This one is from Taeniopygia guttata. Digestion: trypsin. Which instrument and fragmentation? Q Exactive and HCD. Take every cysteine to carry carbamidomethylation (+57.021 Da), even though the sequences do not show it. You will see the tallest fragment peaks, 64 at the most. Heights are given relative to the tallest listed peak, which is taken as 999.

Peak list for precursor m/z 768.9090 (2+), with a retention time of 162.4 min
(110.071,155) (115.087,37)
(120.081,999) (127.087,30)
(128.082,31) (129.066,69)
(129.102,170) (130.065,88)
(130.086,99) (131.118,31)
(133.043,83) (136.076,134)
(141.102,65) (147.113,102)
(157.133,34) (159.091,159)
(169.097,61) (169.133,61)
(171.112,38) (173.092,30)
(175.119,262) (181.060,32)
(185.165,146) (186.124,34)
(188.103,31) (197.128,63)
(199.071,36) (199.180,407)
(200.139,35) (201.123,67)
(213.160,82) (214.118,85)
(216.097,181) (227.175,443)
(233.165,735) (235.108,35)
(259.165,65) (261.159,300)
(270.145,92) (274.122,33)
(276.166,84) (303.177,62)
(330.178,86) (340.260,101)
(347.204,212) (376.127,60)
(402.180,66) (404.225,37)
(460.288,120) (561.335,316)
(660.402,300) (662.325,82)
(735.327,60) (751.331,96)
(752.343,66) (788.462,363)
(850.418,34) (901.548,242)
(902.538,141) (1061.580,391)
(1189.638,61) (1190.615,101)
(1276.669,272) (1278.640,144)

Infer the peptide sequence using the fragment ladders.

Precursor: m/z 768.9090; charge: 2+; neutral mass: 1535.803 Da.

y fragments, read from the C-terminus, starting with one water and one proton (19.018):
y1 175.119: +156.101 = R
y2 276.166: +101.047 = T
y3 347.204: +71.038 = A
y4 460.288: +113.084 = L/I
y5 561.335: +101.047 = T
y6 660.402: +99.067 = V
y7 788.462: +128.060 = Q
y8 901.548: +113.086 = L/I
y9 1061.580: +160.032 = C(+57.02)
y10 1189.638: +128.058 = Q
y11 1276.669: +87.031 = S
From the end of the y ladder to the whole peptide (MH+): 260.14 = tentatively F + L/I, order unknown

From the N-terminus, the b series, with one proton (1.007) as its origin:
b2 261.159: +260.152 = tentatively F + L/I, order unknown
b(n) 1190.615: +929.456 = an unassigned stretch
From: last b ion; to: whole peptide (MH+ - H2O); difference: 328.19 = an unassigned stretch

What the steps support is <gap 260.152>SQCLQVTLATR; they leave the rest open. Mass does not tell L from I, so L stands for either.

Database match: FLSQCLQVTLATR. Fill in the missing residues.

260.152 = FL (calculated 260.152)
Calculated mass 1535.813 Da; observed 1535.803 Da.

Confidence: very likely, 90%
Ion assignments:
| m/z | ion |
|---|---|
| 120.081 | imm(F) |
| 233.165 | a2 |
| 1061.580 | y9 |
| 788.462 | y7 |
| 561.335 | y5 |
| 261.159 | b2 |
| 660.402 | y6 |
| 1276.669 | y11 |
| 175.119 | y1 |
| 901.548 | y8 |
| 347.204 | y3 |
| 216.097 | int(SQ) |
| 460.288 | y4 |
| 1190.615 | b10 |
| 330.178 | b3-18 |
| 276.166 | y2 |
| 133.043 | imm(C(cam)) |
| 201.123 | int(LS) |
| 402.180 | int(QCL) |
| 1189.638 | y10 |
| 376.127 | int(SQC) |
| 274.122 | int(CL) |
| 188.103 | int(SQ-28) |
| 173.092 | int(AT) |